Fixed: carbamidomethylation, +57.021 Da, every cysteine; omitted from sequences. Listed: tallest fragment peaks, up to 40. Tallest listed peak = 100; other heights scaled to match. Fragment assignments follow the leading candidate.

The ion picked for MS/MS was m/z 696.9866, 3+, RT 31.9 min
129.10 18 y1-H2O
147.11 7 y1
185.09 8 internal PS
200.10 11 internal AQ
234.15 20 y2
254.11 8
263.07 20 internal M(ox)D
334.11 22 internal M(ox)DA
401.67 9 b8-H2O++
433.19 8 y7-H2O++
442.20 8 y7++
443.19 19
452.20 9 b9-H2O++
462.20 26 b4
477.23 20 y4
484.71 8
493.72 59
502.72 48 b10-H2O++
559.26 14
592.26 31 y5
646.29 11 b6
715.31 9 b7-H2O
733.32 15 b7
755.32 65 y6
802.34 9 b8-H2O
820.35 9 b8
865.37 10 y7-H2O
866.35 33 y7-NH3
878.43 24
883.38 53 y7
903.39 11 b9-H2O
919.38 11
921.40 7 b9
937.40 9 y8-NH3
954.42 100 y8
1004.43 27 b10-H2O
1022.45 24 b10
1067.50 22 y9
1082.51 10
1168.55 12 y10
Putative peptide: KM(ox)DAPSSSTTLAQYDNESK
Est. probability: 0.99
Modified residues: oxidation on M2
Calculated monoisotopic mass: 2087.9317 Da
Backbone bonds with an ion: 13 of 18
Protein's organism: Homo sapiens
Precursor neutral mass: 2087.938 Da
Order taken from the database: K1-A4, P5-S6, N16-E17

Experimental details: The origin of the sample is Homo sapiens. Ions fragmented via HCD.